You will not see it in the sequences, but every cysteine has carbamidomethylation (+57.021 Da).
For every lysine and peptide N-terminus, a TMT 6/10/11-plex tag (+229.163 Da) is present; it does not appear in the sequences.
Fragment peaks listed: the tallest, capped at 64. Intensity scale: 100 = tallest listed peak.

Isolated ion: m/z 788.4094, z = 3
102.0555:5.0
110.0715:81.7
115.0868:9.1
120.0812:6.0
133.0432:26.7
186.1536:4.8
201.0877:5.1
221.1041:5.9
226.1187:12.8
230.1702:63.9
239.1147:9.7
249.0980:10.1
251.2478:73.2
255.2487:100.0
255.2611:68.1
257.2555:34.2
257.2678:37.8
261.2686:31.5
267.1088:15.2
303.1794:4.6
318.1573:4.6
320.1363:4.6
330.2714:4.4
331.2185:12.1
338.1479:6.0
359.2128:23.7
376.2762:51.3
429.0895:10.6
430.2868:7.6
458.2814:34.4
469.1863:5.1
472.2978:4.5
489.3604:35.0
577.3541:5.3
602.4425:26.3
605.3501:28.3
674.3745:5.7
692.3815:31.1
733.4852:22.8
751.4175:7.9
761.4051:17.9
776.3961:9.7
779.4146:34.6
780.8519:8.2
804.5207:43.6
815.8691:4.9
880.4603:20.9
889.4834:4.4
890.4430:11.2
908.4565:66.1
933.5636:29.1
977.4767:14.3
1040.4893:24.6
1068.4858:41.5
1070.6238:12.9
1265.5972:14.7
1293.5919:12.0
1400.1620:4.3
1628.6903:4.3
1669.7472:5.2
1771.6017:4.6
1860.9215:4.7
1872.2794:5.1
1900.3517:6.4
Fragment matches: [(102.0555, "imm. E"), (110.0715, "imm. H"), (120.0812, "imm. F"), (133.0432, "imm. C(cam)"), (201.0877, "internal EA"), (226.1187, "internal PQ"), (230.1702, "cleaved tag"), (239.1147, "internal HE-CO"), (249.0980, "internal HE-H2O"), (267.1088, "internal HE"), (320.1363, "internal HEA-H2O"), (331.2185, "a1"), (338.1479, "internal HEA"), (359.2128, "b1"), (376.2762, "y1"), (430.2868, "a2"), (458.2814, "b2"), (469.1863, "internal HEAM"), (489.3604, "y2"), (577.3541, "a3"), (602.4425, "y3"), (605.3501, "b3"), (674.3745, "b4-H2O"), (692.3815, "b4"), (733.4852, "y4"), (751.4175, "a5"), (761.4051, "b5-H2O"), (779.4146, "b5"), (804.5207, "y5"), (815.8691, "b12++"), (880.4603, "a6"), (890.4430, "b6-H2O"), (908.4565, "b6"), (933.5636, "y6"), (1040.4893, "a7"), (1068.4858, "b7"), (1070.6238, "y7"), (1265.5972, "a9"), (1293.5919, "b9")]
Candidate peptides:
1. EVFSSECPQHEAMLLK (high)
Chemical formula: C98[13C]8H169N23[15N]2O31S2; Theoretical neutral mass: 2362.2067 Da; Explained intensity: 65%; Protein match: ELMO/CED-12 domain containing 2 (A0A3Q2FFD6); Precursor neutral mass: 2362.206 Da; Residues the ladder does not order: P8-Q9

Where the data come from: Sample organism: Cyprinodon variegatus. The digestion used trypsin. Measurements were performed with LTQ Orbitrap Elite as the instrument.